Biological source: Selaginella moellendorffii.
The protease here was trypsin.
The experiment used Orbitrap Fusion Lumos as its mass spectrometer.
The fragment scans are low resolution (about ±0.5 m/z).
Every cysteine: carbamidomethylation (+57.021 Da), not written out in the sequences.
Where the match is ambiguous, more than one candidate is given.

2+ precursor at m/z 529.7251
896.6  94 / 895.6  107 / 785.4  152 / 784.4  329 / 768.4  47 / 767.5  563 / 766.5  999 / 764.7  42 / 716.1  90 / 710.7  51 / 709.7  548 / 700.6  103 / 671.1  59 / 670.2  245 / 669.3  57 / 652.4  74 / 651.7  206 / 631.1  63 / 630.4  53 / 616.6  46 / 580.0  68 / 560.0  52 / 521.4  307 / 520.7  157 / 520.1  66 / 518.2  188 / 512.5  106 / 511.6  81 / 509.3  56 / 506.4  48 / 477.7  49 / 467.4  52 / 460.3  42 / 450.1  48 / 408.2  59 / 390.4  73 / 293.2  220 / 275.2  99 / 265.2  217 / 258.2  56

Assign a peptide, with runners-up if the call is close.
YEDNFDQK (0.99)

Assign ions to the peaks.
mz,ion
258.2,y2-17
265.2,a2
275.2,y2 or b2-18
293.2,b2
408.2,b3
520.7,p-18(2+)
651.7,y5
652.4,b5-17
669.3,b5
766.5,y6
767.5,y6+i
784.4,b6
785.4,b6+i
895.6,y7

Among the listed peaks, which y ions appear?
y5, y6 and y7.

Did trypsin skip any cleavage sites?
The peptide contains none.

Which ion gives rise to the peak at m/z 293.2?
mz=293.2; ion=b2; description=the first 2 residues (YE), charge 1+

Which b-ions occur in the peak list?
b2, b3, b5 and b6.